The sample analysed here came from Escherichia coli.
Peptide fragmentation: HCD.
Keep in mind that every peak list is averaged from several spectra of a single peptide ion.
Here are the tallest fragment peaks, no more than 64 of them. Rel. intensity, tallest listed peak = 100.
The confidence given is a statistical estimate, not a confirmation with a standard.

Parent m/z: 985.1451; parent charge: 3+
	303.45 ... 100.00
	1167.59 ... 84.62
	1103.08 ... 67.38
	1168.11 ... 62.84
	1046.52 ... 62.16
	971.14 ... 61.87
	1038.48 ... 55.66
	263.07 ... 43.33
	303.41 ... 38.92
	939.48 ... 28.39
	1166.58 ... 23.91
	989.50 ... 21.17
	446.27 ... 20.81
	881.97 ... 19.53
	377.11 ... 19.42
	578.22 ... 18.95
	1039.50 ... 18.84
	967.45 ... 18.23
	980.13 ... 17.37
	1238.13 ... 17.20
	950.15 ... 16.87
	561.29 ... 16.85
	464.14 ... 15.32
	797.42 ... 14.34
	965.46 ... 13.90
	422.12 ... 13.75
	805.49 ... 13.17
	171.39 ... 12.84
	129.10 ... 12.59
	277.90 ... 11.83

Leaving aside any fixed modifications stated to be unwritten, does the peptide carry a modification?
Yes, it is modified: oxidation on M1.

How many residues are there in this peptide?
Its length is 26 residues.

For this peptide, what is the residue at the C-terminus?
That is arginine (R).

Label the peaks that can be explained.
y4 = 446.27, y5 +D = 561.29, y8 +QYD = 967.45, y9 +A = 1038.48, y10 +K = 1166.58, y16 2+ = 881.97, y17 2+ +D = 939.48, y19 2+ +DV = 1046.52, y20 2+ +L = 1103.08, y21 2+ +E = 1167.59, b2 +M[+15.9949]D = 263.07, b3 +N = 377.11, b4 +S = 464.14, y9 iso1 = 1039.50, y21 2+ iso1 = 1168.11

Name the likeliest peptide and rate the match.
M[+15.9949]DNSRELDVDGIIAEIKAQYDDIASR (very strong, 99%)

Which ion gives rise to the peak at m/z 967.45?
Peak at m/z 967.45, assigned y8: the last 8 residues (QYDDIASR), charge 1+.

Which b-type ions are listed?
b2, b3 and b4.